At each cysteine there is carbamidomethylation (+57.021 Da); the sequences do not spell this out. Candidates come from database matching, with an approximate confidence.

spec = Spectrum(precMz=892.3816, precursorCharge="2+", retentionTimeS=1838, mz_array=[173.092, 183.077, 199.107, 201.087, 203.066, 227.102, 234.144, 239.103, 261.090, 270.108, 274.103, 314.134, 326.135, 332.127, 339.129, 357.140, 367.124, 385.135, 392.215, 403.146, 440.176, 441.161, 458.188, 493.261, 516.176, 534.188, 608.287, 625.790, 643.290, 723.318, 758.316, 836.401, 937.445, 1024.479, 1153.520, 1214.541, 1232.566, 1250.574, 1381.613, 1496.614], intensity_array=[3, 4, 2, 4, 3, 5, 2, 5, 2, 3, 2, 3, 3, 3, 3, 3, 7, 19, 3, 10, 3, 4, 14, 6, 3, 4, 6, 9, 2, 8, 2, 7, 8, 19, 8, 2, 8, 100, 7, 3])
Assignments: 234.144 y2 +SK, 392.215 y4 +SA, 493.261 y5 +T, 608.287 y6 +D, 723.318 y7 +D, 836.401 y8 +L, 937.445 y9 +T, 1024.479 y10 +S, 1153.520 y11 +E, 1250.574 y12 +P, 625.790 y12++, 1381.613 y13 +M, 201.087 b2 +EA, 403.146 b4 +SD, 534.188 b5 +M, 1232.566 y12-H2O, 183.077 b2-H2O, 270.108 b3-H2O, 385.135 b4-H2O, 516.176 b5-H2O, 173.092 a2, 199.107 int. PE-CO, 203.066 int. SD, 227.102 int. PE, 274.103 int. ASD, 314.134 int. PES, 643.290 int. PESTLD
Candidate peptides: {"EASDMPESTLDDTSASK": 0.99}
Theoretical neutral mass: 1782.7466 Da | Intensity explained: 83% | Cleavages seen: 12 of 16 | Protein match: Uncharacterized protein (SMACR_03978, A0A8S9A0S3) | Position in protein: 962-978 | Species: Sordaria macrospora | Neutral mass: 1782.749 Da

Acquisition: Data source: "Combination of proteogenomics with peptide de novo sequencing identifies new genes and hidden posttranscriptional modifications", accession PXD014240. The sample was sourced from Sordaria macrospora. Conditions of this sample: strain: R19027 (wild type); genotype: wild type; genome: PRJNA391581; material: mycelium; time: 7 days; medium: BMM liquid medium; method: trypsin digestion, pH 8. Protein digestion was performed with trypsin.